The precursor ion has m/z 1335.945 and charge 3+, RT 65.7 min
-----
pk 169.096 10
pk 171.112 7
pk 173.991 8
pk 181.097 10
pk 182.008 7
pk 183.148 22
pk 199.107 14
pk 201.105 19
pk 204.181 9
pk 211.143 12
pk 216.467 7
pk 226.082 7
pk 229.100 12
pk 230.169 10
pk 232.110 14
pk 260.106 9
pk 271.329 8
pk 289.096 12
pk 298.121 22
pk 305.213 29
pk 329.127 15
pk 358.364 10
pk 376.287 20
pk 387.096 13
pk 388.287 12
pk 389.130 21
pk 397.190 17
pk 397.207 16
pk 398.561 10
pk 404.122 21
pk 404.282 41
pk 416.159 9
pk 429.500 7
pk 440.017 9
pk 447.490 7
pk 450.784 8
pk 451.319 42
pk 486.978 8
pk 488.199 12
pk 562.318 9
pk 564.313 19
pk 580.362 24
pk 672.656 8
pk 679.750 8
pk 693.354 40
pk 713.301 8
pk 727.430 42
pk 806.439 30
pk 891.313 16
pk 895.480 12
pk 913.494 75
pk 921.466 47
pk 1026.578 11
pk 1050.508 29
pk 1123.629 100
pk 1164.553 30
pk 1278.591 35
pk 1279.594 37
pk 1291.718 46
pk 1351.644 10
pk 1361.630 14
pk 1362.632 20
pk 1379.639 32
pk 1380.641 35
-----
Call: (+304.21)-VC(+57.02)ELDENNTPMC(+57.02)VC(+57.02)QDPTSC(+57.02)PAPIGEFEK(+304.21) 99%
Formula: C155[13C]14H267N39[15N]4O58S5
Matched intensity: 83%
Cleavages seen: 16 of 28
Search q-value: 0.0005
Order not shown by the fragments: P10-C20, P21-A22, G25-E26
Peak labels:
* 1123.629 = y7
* 913.494 = y5
* 921.466 = b5
* 1291.718 = y9
* 451.319 = y1
* 727.430 = y3
* 404.282 = b1
* 693.354 = b3
* 1279.594 = b8 13C
* 1278.591 = b8
* 1380.641 = b9 13C
* 1379.639 = b9
* 1164.553 = b7
* 806.439 = b4
* 1050.508 = b6
* 305.213 = cleaved tag
* 580.362 = y2
* 183.148 = internal PI-CO
* 389.130 = internal PMC(+57.02)
* 404.122 = internal C(+57.02)QD
* 376.287 = a1
* 1362.632 = b9-H2O 13C
* 564.313 = b2
* 201.105 = internal PM-CO
* 397.207 = internal PIGE
* 329.127 = internal C(+57.02)PA
* 199.107 = internal TP
* 1361.630 = b9-H2O
* 232.110 = internal C(+57.02)V-CO
* 289.096 = internal C(+57.02)Q
* 229.100 = internal PM
* 895.480 = y5-H2O
* 211.143 = internal PI
* 488.199 = internal PMC(+57.02)V
* 1026.578 = y6
* 169.096 = internal PA
* 1351.644 = a9
* 181.097 = internal TP-H2O
* 260.106 = internal C(+57.02)V
* 416.159 = internal SC(+57.02)PA
* 562.318 = y7^2
* 171.112 = internal IG

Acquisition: The sample originates from Homo sapiens. Experimental condition: strain: IMR-90; material: lung fibroblast culture supernatant (secretome); method: TMT multiplexed, Orbitrap Fusion Lumos; extract: tryptic peptides. Cleavage enzyme: trypsin.